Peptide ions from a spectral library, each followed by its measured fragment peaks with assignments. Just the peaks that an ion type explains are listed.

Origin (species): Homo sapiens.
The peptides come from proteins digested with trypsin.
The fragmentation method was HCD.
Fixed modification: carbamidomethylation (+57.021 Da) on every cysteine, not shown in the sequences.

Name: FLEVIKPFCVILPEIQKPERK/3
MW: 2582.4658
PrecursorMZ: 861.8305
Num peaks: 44
120.0811 339 imm F
129.1025 237 y1-H2O
199.1078 44 internal-PE-CO
201.1238 49 internal-EV-CO
227.1027 129 internal-PE
229.1184 81 internal-EV
233.1649 395 a2
242.1862 57 internal-IK
243.1329 46 internal-LE
261.1598 334 b2
303.2131 48 y2
340.1882 56 internal-LPE
342.2014 70 internal-LEV
390.2021 323 b3
405.1592 93 internal-PFC
449.7761 40 y7^2
461.2736 66 a4
489.2711 254 b4
504.2275 115 internal-PFCV
529.3097 234 y4
533.2531 83 internal-KPFC
562.8244 316 y9^2
567.8043 49 b9^2
574.3589 42 a5
602.3543 128 b5
617.3149 131 internal-PFCVI
619.3713 74 y10^2
657.4039 98 y5
730.3958 67 internal-PFCVIL
785.4631 118 y6
898.5475 116 y7
927.5202 157 y15^2
991.5712 95 y16^2
1027.5892 67 y8
1048.1085 44 y17^2
1107.6139 54 y9-NH3
1124.6428 999 y9
1134.6029 82 b9
1162.1719 46 y19^2
1233.6719 178 b10
1237.7235 189 y10
1346.7612 61 b11
1347.7566 66 b11 13C
1350.8099 85 y11
Chance of being right: 0.99